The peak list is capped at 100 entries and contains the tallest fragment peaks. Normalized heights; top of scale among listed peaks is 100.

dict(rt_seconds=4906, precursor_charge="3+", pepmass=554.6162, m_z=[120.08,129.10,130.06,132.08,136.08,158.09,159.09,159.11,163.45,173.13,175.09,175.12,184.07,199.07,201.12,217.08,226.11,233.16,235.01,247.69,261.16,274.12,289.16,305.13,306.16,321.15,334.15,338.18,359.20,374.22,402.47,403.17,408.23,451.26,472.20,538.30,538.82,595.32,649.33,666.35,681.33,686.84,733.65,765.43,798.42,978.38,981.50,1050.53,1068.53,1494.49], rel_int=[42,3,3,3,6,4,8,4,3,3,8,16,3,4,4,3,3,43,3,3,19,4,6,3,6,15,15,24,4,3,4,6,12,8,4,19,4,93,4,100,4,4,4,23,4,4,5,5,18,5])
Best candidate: FIFWSSEVAGSLYR, 0.99
Mods: none
Theoretical neutral mass: 1660.8249 Da
Mass error: +1.1 ppm
Matched intensity: 85%
Backbone bonds with an ion: 11 of 13
Source protein: Pro-epidermal growth factor (EGF, P01133)
Residues: 171-184
Species: Homo sapiens
Residues whose order the peaks leave open: F1-I2, S6-E7
Fragment assignments: imm. F at 120.08, imm. Y at 136.08, y_1-NH3 at 158.09, imm. W at 159.09, internal SL-CO at 173.13, y_1 at 175.12, internal SE-H2O at 199.07, internal SL at 201.12, internal SE at 217.08, a_2 at 233.16, b_2 at 261.16, internal WS at 274.12, y_5-H2O++ at 289.16, internal FW-CO at 306.16, y_2-NH3 at 321.15, internal FW at 334.15, y_2 at 338.18, b_3 at 408.23, y_3 at 451.26, y_4 at 538.30, y_5 at 595.32, y_6-NH3 at 649.33, y_6 at 666.35, b_5 at 681.33, y_7 at 765.43, y_9 at 981.50, y_10 at 1068.53

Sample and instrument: organism=Homo sapiens. Sample conditions: material: urine; method: MStern blot, Q Exactive, 75 min gradient, DDA. Proteins were proteolysed with trypsin. Fragmentation by HCD.